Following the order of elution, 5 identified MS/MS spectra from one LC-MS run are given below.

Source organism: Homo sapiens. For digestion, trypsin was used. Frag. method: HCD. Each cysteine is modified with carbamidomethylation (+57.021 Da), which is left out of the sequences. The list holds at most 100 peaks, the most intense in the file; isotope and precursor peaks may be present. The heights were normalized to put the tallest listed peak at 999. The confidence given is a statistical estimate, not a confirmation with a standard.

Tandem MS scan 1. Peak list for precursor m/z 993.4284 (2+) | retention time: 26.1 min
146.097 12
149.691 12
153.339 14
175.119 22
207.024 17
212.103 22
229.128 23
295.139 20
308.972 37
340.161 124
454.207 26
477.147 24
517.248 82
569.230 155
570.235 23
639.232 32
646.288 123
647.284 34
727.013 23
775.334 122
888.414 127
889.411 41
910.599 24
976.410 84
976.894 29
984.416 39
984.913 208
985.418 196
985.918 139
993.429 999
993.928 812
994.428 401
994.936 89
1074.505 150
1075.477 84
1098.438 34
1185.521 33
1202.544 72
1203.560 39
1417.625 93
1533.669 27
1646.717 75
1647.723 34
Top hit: PGGQNDSQQGQ[Deamidated]LEENNNR
ID confidence: 0.90
Could also be: PGGQNDSQQ[Deamidated]GQLEENNNR (confidence 0.10)
Formula: C76H120N28O35
Precursor error: -2.4 ppm
Neutral mass: 1984.842 Da
Residues the ladder does not order: P1-G3, S7-Q8, Q9-Q11
Fragment assignments, assuming the first: 175.119 = y1 | 517.248 = y4 | 646.288 = y5 | 775.334 = y6 | 888.414 = y7 | 1202.544 = y10 | 1417.625 = y12 | 1646.717 = y14 | 212.103 = b3 | 340.161 = b4 | 454.207 = b5 | 569.230 = b6 | 1098.438 = b11 | 1185.521 = y10-NH3 | 639.232 = b7-NH3 | 984.416 = p-H2O 2+ | 984.913 = p-NH3 2+ | 993.429 = p 2+ | 570.235 = b6 iso1 | 889.411 = y7 iso1 | 985.418 = p-NH3 2+ iso1 | 985.918 = p-NH3 2+ iso2 | 993.928 = p 2+ iso1 | 994.428 = p 2+ iso2 | 994.936 = p 2+ iso3 | 1647.723 = y14 iso1

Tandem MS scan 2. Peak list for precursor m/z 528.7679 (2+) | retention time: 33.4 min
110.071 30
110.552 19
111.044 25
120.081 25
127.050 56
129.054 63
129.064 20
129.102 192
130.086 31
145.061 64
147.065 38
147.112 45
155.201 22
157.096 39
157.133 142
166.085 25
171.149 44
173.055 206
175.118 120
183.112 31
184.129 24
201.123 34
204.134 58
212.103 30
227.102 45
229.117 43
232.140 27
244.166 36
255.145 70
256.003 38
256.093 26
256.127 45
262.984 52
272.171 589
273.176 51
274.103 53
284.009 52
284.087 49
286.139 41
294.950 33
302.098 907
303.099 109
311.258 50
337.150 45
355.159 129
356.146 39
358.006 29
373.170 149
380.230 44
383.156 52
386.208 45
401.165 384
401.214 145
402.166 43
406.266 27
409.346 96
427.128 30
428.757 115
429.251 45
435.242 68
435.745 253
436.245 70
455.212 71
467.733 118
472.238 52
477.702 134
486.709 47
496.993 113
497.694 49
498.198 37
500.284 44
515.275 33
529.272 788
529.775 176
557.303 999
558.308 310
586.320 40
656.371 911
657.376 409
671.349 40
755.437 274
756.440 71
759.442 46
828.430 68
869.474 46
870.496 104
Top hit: N[Deamidated]GEVVGVEPR
ID confidence: 0.99
Formula: C44H73N13O17
Precursor error: -3.3 ppm
Neutral mass: 1055.521 Da
Residues the ladder does not order: N1-G2
Fragment assignments: 175.118 = y1 | 272.171 = y2 | 401.214 = y3 | 500.284 = y4 | 557.303 = y5 | 656.371 = y6 | 755.437 = y7 | 173.055 = b2 | 302.098 = b3 | 401.165 = b4 | 255.145 = y2-NH3 | 284.087 = b3-H2O | 383.156 = b4-H2O | 145.061 = a2 | 274.103 = a3 | 373.170 = a4 | 129.102 = internal-VG-CO | 157.096 = internal-VG | 201.123 = internal-EV-CO | 227.102 = internal-EP | 229.117 = internal-EV | 286.139 = internal-GEV | 273.176 = y2 iso1 | 303.099 = b3 iso1 | 402.166 = b4 iso1 | 558.308 = y5 iso1 | 657.376 = y6 iso1 | 756.440 = y7 iso1

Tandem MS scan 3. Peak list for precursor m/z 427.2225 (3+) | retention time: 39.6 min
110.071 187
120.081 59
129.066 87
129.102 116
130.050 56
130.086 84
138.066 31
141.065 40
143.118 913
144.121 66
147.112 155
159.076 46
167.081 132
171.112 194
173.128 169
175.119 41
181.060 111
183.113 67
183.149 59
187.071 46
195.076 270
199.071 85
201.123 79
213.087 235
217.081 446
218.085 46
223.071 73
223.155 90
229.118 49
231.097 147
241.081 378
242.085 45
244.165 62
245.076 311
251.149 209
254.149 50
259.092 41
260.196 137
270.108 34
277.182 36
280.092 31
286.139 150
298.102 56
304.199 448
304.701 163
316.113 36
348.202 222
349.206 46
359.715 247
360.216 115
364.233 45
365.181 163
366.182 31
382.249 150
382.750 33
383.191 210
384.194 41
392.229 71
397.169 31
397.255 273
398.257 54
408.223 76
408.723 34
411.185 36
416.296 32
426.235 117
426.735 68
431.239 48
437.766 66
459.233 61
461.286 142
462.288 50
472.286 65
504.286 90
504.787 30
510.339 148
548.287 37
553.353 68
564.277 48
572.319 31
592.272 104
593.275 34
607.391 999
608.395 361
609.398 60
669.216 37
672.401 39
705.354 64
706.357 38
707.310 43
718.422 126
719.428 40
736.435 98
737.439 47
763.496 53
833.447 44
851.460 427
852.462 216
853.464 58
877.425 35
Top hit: EEGIDEPLHIK
ID confidence: 0.99
Formula: C56H90N14O20
Precursor error: +0.1 ppm
Neutral mass: 1278.646 Da
Residues the ladder does not order: none
Fragment assignments: 147.112 = y1 | 260.196 = y2 | 397.255 = y3 | 510.339 = y4 | 607.391 = y5 | 304.199 = y5 2+ | 736.435 = y6 | 851.460 = y7 | 259.092 = b2 | 316.113 = b3 | 129.102 = y1-H2O | 130.086 = y1-NH3 | 718.422 = y6-H2O | 359.715 = y6-H2O 2+ | 833.447 = y7-H2O | 241.081 = b2-H2O | 298.102 = b3-H2O | 411.185 = b4-H2O | 231.097 = a2 | 286.139 = internal-GID | 348.202 = internal-PLH | 364.233 = internal-LHI | 461.286 = internal-PLHI | 110.071 = imm(H) | 242.085 = b2-H2O iso1 | 304.701 = y5 2+ iso1 | 349.206 = internal-PLH iso1 | 360.216 = y6-H2O 2+ iso1 | 398.257 = y3 iso1 | 462.288 = internal-PLHI iso1 | 608.395 = y5 iso1 | 609.398 = y5 iso2 | 719.428 = y6-H2O iso1 | 737.439 = y6 iso1 | 852.462 = y7 iso1 | 853.464 = y7 iso2

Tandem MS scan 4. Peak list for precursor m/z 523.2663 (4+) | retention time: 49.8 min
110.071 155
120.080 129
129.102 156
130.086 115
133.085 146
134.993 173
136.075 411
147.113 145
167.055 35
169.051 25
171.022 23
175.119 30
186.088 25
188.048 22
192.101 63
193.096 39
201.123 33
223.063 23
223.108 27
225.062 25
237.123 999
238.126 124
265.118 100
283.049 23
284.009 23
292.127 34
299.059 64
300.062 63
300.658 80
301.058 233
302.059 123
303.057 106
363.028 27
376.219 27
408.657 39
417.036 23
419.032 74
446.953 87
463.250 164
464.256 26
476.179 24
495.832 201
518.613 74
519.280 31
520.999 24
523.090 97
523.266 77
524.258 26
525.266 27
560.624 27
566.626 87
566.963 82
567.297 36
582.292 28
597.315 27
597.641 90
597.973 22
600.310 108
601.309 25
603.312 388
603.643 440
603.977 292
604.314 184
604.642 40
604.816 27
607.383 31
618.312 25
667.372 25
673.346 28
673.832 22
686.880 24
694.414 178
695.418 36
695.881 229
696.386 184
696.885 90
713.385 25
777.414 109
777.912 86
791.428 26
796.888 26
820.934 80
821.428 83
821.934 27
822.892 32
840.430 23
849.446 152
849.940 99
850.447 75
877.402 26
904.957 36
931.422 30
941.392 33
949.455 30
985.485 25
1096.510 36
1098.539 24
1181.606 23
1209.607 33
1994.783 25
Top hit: TYQGSYGFRLGFLHSGTAK
ID confidence: 0.99
Formula: C96H140N26O27
Precursor error: -1.0 ppm
Neutral mass: 2089.036 Da
Residues the ladder does not order: T1-Y2, F8-F12, G16-A18
Fragment assignments: 147.113 = y1 | 376.219 = y4 | 463.250 = y5 | 600.310 = y6 | 300.658 = y6 2+ | 713.385 = y7 | 667.372 = y12 2+ | 695.881 = y13 2+ | 777.414 = y14 2+ | 518.613 = y14 3+ | 820.934 = y15 2+ | 849.446 = y16 2+ | 566.626 = y16 3+ | 265.118 = b2 | 129.102 = y1-H2O | 130.086 = y1-NH3 | 201.123 = y2-NH3 | 582.292 = y6-H2O | 686.880 = y13-H2O 2+ | 840.430 = y16-H2O 2+ | 904.957 = y17-NH3 2+ | 237.123 = a2 | 523.266 = p 4+ | 186.088 = internal-QG | 292.127 = internal-YQ | 524.258 = internal-YGFR | 110.071 = imm(H) | 120.080 = imm(F) | 136.075 = imm(Y) | 238.126 = a2 iso1 | 464.256 = y5 iso1 | 566.963 = y16 3+ iso1 | 567.297 = y16 3+ iso2 | 601.309 = y6 iso1 | 696.386 = y13 2+ iso1 | 696.885 = y13 2+ iso2 | 777.912 = y14 2+ iso1 | 821.428 = y15 2+ iso1 | 821.934 = y15 2+ iso2

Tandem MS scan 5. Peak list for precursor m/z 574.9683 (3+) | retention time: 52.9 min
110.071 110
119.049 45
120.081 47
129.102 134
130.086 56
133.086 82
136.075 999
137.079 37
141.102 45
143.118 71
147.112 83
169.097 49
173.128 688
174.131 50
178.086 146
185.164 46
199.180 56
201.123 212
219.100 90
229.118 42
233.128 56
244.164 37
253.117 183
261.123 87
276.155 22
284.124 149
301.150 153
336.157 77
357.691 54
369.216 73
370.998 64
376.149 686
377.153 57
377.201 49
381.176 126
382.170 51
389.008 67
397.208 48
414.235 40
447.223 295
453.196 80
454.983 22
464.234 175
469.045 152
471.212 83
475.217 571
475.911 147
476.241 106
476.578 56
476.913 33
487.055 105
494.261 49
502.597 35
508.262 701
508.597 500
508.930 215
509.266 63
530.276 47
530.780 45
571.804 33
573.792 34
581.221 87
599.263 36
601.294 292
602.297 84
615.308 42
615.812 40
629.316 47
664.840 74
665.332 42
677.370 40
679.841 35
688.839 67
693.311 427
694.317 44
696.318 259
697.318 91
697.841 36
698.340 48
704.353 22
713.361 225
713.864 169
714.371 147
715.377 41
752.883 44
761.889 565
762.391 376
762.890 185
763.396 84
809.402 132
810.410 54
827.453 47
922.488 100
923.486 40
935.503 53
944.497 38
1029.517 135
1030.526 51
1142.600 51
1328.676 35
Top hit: SLPPADISDIIHSTEK
ID confidence: 0.99
Formula: C75H123N19O27
Precursor error: -0.3 ppm
Neutral mass: 1721.883 Da
Residues the ladder does not order: S1-L2, S8-D9
Fragment assignments: 147.112 = y1 | 276.155 = y2 | 377.201 = y3 | 464.234 = y4 | 601.294 = y5 | 301.150 = y5 2+ | 357.691 = y6 2+ | 827.453 = y7 | 414.235 = y7 2+ | 1029.517 = y9 | 1142.600 = y10 | 571.804 = y10 2+ | 629.316 = y11 2+ | 1328.676 = y12 | 664.840 = y12 2+ | 713.361 = y13 2+ | 475.911 = y13 3+ | 761.889 = y14 2+ | 508.262 = y14 3+ | 201.123 = b2 | 129.102 = y1-H2O | 130.086 = y1-NH3 | 704.353 = y13-H2O 2+ | 752.883 = y14-H2O 2+ | 173.128 = a2 | 284.124 = internal-PAD | 381.176 = internal-PPAD | 397.208 = internal-PADI | 494.261 = internal-PPADI | 599.263 = internal-PADISD | 110.071 = imm(H) | 174.131 = a2 iso1 | 476.241 = y13 3+ iso1 | 476.578 = y13 3+ iso2 | 476.913 = y13 3+ iso3 | 508.597 = y14 3+ iso1 | 508.930 = y14 3+ iso2 | 509.266 = y14 3+ iso3 | 602.297 = y5 iso1 | 713.864 = y13 2+ iso1 | 714.371 = y13 2+ iso2 | 762.391 = y14 2+ iso1 | 762.890 = y14 2+ iso2 | 763.396 = y14 2+ iso3 | 1030.526 = y9 iso1